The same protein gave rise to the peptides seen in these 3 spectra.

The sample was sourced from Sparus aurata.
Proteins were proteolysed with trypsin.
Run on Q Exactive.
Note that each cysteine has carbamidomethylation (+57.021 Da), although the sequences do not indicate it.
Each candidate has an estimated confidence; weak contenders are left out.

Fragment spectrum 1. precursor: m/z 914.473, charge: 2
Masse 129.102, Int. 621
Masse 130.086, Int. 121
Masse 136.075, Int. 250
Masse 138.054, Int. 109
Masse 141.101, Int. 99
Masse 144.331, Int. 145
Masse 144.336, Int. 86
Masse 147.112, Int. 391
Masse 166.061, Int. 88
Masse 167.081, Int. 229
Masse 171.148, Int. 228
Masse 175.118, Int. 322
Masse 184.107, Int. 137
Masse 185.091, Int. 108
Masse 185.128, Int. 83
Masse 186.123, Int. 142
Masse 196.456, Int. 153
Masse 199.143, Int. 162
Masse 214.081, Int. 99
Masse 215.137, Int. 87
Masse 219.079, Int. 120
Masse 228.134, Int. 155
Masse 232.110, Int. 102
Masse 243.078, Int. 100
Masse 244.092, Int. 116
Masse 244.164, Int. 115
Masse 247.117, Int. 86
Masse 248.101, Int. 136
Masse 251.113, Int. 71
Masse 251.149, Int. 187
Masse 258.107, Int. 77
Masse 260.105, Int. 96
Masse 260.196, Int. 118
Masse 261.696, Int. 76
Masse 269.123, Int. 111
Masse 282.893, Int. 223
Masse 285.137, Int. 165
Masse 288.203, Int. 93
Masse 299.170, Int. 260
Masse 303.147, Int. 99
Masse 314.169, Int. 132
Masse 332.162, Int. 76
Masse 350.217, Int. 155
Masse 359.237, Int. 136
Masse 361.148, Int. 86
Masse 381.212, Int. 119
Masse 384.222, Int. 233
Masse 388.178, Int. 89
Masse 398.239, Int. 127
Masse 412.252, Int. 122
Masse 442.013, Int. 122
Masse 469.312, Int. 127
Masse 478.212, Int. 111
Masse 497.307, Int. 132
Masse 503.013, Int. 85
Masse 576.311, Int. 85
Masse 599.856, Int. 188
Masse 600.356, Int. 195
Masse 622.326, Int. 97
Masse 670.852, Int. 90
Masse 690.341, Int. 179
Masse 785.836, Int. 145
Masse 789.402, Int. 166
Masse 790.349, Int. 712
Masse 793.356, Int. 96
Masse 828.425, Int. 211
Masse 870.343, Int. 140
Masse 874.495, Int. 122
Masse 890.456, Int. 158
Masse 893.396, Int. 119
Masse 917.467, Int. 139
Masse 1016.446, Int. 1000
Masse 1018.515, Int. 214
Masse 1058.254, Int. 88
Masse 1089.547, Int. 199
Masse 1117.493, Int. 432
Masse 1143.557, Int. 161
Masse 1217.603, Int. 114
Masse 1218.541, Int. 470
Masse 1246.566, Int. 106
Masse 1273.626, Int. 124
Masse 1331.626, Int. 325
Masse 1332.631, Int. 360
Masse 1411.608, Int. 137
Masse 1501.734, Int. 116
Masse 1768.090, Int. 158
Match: VVQGLLTTPEPSQDTDK
Probability: 99%
Interpreted peaks: 129.102 = y1-H2O, 130.086 = y1-NH3, 147.112 = y1, 171.148 = a2, 199.143 = b2, 299.170 = internal QGL, 384.222 = b4, 398.239 = internal VQGL, 412.252 = internal QGLL, 469.312 = a5, 478.212 = y4, 497.307 = b5, 790.349 = y7, 1016.446 = y9, 1117.493 = y10, 1218.541 = y11, 1331.626 = y12, 1332.631 = y12 isotope, 1501.734 = y14

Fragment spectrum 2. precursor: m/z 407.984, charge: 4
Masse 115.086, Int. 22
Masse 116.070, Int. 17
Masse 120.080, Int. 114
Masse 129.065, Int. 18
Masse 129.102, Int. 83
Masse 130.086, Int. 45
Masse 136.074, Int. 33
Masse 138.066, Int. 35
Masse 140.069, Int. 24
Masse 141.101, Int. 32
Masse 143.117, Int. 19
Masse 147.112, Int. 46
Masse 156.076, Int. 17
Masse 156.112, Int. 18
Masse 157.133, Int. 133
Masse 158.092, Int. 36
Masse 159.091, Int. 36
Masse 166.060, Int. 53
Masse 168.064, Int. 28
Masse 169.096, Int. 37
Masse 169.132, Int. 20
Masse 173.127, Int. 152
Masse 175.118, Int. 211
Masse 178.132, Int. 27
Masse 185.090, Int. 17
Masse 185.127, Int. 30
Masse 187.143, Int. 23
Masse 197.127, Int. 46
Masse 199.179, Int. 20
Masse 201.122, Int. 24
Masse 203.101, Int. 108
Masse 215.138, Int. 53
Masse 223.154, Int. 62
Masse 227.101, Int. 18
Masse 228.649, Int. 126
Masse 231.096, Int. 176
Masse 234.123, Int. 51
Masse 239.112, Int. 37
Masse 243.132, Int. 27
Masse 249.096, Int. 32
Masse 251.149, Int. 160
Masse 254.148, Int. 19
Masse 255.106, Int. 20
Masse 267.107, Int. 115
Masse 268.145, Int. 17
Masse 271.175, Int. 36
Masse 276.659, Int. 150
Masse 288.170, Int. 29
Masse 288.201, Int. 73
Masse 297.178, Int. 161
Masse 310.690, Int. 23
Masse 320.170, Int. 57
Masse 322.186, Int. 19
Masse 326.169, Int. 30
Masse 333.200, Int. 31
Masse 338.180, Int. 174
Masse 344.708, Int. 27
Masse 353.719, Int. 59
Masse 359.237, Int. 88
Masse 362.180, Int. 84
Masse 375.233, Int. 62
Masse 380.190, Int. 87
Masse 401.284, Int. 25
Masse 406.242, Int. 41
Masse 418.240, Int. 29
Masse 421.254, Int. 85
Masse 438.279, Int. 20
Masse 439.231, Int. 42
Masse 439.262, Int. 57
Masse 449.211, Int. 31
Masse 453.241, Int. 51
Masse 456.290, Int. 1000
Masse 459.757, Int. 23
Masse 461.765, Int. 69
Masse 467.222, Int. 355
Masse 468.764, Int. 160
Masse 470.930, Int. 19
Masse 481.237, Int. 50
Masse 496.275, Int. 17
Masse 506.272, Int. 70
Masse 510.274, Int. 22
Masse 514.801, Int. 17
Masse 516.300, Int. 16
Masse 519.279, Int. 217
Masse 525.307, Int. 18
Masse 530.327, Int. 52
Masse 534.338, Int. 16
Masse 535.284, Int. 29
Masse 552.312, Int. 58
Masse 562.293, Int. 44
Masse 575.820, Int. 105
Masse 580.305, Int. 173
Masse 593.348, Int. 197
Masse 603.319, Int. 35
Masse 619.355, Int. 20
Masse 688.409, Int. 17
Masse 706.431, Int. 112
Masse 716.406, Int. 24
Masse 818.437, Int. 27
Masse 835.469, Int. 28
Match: SLHELLTELHPALR
Probability: 99%
Interpreted peaks: 141.101 = internal PA-CO, 157.133 = internal AL-CO, 158.092 = y1-NH3, 169.096 = internal PA, 173.127 = a2, 175.118 = y1, 185.127 = internal AL, 187.143 = internal LT-CO, 197.127 = internal LT-H2O, 201.122 = b2, 203.101 = internal TE-CO, 215.138 = internal LT, 223.154 = internal LH-CO, 228.649 = y4^2, 231.096 = internal TE, 239.112 = internal HE-CO, 243.132 = internal EL, 249.096 = internal HE-H2O, 251.149 = internal LH, 267.107 = internal HE, 271.175 = y2-NH3, 288.201 = y2, 297.178 = y5^2, 320.170 = b3-H2O, 338.180 = b3, 353.719 = y6^2, 359.237 = y3, 362.180 = internal LHE-H2O, 380.190 = internal LHE, 418.240 = y7^2, 438.279 = y4-H2O, 439.262 = y4-NH3, 449.211 = b4-H2O, 453.241 = b8-H2O^2, 456.290 = y4, 459.757 = y8-H2O^2, 467.222 = b4, 468.764 = y8^2, 481.237 = internal TELH, 516.300 = y9-H2O^2, 525.307 = y9^2, 552.312 = a5, 562.293 = b5-H2O, 580.305 = b5, 593.348 = y5, 706.431 = y6, 835.469 = y7

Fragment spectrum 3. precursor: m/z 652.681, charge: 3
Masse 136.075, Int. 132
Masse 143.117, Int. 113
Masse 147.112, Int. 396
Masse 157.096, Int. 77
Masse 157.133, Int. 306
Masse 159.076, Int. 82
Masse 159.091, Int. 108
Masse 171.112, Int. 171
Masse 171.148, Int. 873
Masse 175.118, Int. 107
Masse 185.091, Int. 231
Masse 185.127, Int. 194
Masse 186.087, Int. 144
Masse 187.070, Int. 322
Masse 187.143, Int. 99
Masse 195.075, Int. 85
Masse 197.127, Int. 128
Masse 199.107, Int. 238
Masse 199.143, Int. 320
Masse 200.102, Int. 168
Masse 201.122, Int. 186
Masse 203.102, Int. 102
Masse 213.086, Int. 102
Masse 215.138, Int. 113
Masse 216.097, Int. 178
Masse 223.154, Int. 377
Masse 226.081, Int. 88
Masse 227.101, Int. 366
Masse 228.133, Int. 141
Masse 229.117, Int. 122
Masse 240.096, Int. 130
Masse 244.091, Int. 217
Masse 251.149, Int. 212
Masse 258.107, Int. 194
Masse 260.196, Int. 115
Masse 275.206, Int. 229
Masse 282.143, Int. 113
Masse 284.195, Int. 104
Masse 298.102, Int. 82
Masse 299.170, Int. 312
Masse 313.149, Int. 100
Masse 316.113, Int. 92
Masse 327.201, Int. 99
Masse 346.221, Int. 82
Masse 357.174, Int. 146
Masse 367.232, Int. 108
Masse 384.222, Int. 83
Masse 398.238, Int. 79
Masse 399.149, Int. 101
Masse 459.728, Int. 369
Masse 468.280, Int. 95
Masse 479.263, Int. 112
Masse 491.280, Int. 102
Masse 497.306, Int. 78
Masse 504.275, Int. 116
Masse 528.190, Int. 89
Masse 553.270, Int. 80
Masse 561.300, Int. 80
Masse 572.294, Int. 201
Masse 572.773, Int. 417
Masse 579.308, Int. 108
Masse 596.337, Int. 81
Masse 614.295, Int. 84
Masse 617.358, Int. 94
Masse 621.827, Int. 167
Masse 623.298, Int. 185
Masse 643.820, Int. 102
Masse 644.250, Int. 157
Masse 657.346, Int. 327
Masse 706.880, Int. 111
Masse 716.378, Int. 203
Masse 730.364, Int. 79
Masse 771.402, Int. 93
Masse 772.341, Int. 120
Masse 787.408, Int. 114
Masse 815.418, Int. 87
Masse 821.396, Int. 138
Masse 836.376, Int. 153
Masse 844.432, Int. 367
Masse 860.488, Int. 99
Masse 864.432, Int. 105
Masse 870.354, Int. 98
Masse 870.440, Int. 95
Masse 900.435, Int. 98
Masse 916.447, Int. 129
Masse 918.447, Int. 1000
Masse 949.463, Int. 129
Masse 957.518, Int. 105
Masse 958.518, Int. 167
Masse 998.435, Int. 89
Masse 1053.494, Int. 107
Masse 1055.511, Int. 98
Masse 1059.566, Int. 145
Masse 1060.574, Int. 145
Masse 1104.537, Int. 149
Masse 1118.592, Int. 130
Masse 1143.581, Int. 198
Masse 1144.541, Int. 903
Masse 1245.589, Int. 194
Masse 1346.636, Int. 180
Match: VVQGLLTTPEPSQDTDKK
Probability: 99%
Interpreted peaks: 147.112 = y1, 171.148 = a2, 199.143 = b2, 275.206 = y2, 284.195 = internal GLL, 299.170 = internal QGL, 313.149 = internal PSQ, 327.201 = b3, 384.222 = b4, 398.238 = internal VQGL, 459.728 = y8^2, 491.280 = y4, 497.306 = b5, 572.773 = y10^2, 614.295 = y11-H2O^2, 623.298 = y11^2, 644.250 = internal PSQDTD, 730.364 = y13^2, 815.418 = y15^2, 821.396 = y7, 870.440 = y16-H2O^2, 900.435 = y8-H2O, 918.447 = y8, 1144.541 = y10, 1245.589 = y11, 1346.636 = y12
Probable second peptide in the scan: ETGEEVAVGELGAGGGGAGGRK (3+, m/z 653.33): 716.378 = y9, 787.408 = y10, 844.432 = y11, 957.518 = y12, 1143.581 = y14

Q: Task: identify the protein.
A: NACHT, LRR and PYD domains-containing protein 5-like (LOC115590254, A0A671TP04).

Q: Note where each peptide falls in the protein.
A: SLHELLTELHPALR (275-288), VVQGLLTTPEPSQDTDK (613-629), VVQGLLTTPEPSQDTDKK (613-630).

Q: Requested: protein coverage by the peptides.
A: 3% (32 of 1038 residues).